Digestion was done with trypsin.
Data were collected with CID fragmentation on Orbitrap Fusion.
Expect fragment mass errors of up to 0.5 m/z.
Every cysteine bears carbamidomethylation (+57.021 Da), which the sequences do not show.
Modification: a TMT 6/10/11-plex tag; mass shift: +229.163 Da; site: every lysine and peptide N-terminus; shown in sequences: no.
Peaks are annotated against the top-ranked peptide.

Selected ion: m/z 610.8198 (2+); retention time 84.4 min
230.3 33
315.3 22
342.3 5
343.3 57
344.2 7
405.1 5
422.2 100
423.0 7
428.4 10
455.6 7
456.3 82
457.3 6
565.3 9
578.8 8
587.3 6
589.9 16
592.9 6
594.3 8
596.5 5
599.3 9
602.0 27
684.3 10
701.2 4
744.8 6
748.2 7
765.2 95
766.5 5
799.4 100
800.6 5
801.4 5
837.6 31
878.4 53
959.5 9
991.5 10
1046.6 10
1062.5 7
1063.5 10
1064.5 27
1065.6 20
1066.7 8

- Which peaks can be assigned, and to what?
  422.2 -> y3 +CSR, 765.2 -> y6 +PMD, 878.4 -> y7 +I, 343.3 -> b1 +I, 456.3 -> b2 +I, 684.3 -> b4 +PM, 799.4 -> b5 +D, 959.5 -> b6 +C, 1046.6 -> b7 +S, 405.1 -> y3-NH3, 748.2 -> y6-NH3, 315.3 -> a1, 428.4 -> a2, 602.0 -> parent-H2O++, 457.3 -> b2 isotope, 800.6 -> b5 isotope

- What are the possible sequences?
  IIPMDCSR
Match confidence: 0.99

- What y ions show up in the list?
  y3, y6 and y7.

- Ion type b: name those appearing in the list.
  b1, b2, b4, b5, b6 and b7.

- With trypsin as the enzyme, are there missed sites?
  Count: 0.